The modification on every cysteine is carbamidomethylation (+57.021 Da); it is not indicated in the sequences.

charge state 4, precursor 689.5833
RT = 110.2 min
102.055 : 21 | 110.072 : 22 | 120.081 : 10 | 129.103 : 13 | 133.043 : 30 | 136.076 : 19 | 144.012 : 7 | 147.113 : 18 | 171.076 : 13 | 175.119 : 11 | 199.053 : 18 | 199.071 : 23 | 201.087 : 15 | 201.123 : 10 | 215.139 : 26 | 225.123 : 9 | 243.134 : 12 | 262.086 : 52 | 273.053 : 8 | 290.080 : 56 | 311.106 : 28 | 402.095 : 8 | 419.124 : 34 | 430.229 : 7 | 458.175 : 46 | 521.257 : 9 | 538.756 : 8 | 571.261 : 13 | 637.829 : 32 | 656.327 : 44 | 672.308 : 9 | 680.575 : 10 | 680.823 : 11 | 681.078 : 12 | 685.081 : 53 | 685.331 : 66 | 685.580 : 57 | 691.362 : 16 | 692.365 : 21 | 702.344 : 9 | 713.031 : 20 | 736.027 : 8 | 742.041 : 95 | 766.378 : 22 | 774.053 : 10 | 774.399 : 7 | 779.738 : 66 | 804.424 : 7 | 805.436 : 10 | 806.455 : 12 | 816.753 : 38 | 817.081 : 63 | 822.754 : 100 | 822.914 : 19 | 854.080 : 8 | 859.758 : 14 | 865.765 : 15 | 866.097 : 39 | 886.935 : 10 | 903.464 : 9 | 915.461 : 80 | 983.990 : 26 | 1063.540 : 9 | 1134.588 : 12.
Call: CEELSGLHGQLQEARAENSQLTER
Confidence in the match: firm
Modified residues: only the fixed ones
Precursor error: +1.8 ppm
Explained intensity: 66%
From protein: Ribosome-binding protein 1 (RRBP1, Q9P2E9)
Residues whose order the peaks leave open: G6-L7, G9-Q10, A14-E23
What each peak is: 175.119: y1+ | 637.829: y11++ | 702.344: y12++ | 766.378: y13++ | 822.914: y14++ | 915.461: y16++ | 983.990: y17++ | 656.327: y17+++ | 713.031: y19+++ | 742.041: y20+++ | 779.738: y21+++ | 822.754: y22+++ | 865.765: y23+++ | 290.080: b2+ | 419.124: b3+ | 133.043: a1+ | 262.086: a2+ | 685.081: precursor-H2O++++ | 685.331: precursor-NH3++++ | 201.087: internal EA | 201.123: internal LS | 215.139: internal LT | 225.123: internal EL-H2O | 243.134: internal EL | 430.229: internal SQLT | 102.055: imm(E) | 110.072: imm(H) | 685.580: precursor-NH3++++ iso1 | 866.097: y23+++ iso1

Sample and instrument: Organism: Homo sapiens. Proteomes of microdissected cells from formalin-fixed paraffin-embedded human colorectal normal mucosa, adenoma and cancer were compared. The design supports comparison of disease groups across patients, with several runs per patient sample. Digestion enzyme: trypsin. Peptide fragmentation: HCD.